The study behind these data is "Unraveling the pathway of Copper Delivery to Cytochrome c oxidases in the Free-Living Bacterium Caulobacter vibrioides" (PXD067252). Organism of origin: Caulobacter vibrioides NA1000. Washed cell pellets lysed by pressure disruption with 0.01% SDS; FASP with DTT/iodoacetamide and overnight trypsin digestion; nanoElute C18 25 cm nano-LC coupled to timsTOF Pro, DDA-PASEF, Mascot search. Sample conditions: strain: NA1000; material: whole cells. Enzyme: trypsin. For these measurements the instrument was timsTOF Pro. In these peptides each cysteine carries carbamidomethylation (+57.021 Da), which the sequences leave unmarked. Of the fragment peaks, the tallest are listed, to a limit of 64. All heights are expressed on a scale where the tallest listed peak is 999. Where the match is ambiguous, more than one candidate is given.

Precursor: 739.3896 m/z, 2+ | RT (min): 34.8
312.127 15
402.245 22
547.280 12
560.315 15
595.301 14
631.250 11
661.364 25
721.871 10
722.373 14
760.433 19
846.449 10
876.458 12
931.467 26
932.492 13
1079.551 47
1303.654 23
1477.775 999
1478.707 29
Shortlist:
1. GRDLGSFITEVQR: 0.90
Modifications: none; Elemental formula: C63H104N20O21; Monoisotopic mass: 1476.7685 Da; Explained intensity: 81%; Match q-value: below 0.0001; Source protein: Cobalt-zinc-cadmium resistance protein czcA (CCNA_02473, A0A0H3CC70); Location: 852-864; Measured neutral mass: 1476.765 Da; Order not shown by the fragments: G1-I8, T9-E10, V11-Q12
Peaks accounted for:
312.127 15 b3-NH3+
402.245 22 y3+
547.280 12 unknown
560.315 15 unknown
595.301 14 unknown
631.250 11 unknown
661.364 25 unknown
721.871 10 unknown
722.373 14 unknown
760.433 19 unknown
846.449 10 b8+
876.458 12 unknown
931.467 26 unknown
932.492 13 unknown
1079.551 47 unknown
1303.654 23 b12+
1477.775 999 precursor+
1478.707 29 unknown
Looks chimeric with: SALQFGDVTSVQAR (2+, m/z 739.88): y5+ 560.315, y6+ 661.364, y7+ 760.433, y10+ 1079.551